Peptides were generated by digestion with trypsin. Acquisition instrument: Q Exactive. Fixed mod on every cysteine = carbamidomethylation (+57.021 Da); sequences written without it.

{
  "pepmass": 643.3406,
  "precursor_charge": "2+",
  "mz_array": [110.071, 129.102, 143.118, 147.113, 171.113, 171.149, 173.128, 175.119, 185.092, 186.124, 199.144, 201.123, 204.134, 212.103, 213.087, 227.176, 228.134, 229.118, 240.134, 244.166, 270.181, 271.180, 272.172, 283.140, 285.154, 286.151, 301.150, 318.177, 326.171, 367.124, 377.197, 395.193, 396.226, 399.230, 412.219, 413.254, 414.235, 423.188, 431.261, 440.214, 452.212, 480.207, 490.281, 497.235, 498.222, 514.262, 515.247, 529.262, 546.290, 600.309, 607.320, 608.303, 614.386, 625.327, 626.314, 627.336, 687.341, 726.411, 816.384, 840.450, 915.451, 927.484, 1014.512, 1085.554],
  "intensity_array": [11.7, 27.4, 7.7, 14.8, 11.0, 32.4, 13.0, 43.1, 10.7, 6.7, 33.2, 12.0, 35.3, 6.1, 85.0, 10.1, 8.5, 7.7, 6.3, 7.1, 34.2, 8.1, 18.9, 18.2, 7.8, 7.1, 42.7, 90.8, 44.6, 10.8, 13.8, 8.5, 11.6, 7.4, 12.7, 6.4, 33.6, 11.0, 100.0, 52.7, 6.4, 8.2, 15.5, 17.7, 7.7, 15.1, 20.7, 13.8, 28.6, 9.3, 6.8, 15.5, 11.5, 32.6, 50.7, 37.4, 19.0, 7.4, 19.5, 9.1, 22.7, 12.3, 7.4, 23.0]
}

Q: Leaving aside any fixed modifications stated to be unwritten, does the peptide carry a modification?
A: No.

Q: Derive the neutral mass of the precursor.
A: Using (m/z − 1.00728) × 2, the mass is 1284.667 Da.

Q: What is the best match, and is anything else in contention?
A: {"LSGTSNVHLAMR": "99%"}

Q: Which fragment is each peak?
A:
175.119,y_1
377.197,y_3
490.281,y_4
627.336,y_5
726.411,y_6
840.450,y_7
927.484,y_8
1085.554,y_10
201.123,b_2
412.219,y_7-NH3²⁺
240.134,b_3-H2O
173.128,a_2
110.071,Imm-H

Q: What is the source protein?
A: nicotinate phosphoribosyltransferase (nic-6, Q7SI03), residues 215 to 226.

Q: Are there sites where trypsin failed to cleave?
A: None.